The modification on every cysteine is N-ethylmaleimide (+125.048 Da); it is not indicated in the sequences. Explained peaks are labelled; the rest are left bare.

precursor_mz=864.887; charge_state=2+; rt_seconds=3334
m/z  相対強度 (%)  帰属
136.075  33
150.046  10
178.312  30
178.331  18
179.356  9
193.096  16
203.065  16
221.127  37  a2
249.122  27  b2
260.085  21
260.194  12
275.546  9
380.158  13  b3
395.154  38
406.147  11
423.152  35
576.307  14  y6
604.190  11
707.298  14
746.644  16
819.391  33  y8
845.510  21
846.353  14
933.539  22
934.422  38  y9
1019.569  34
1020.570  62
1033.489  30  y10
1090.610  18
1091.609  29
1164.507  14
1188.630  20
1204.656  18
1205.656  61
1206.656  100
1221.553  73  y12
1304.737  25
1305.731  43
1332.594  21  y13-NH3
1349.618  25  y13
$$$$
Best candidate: TFMQGMVDNEGSVTGR [90%]
Bonds covered: 7 of 15
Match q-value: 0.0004
Precursor neutral mass: 1727.759 Da
Order not shown by the fragments: T1-F2, G5-M6, N9-E10, G11-R16

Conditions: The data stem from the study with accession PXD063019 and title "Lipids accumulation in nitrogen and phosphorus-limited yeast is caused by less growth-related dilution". The study's record names Yarrowia lipolytica and Rhodotorula toruloides. Conditions of this sample: strain: IFO0880; material: cells; method: label-free data-dependent acquisition, Orbitrap Fusion Lumos. Protease for the digest: trypsin. Fragmented using HCD.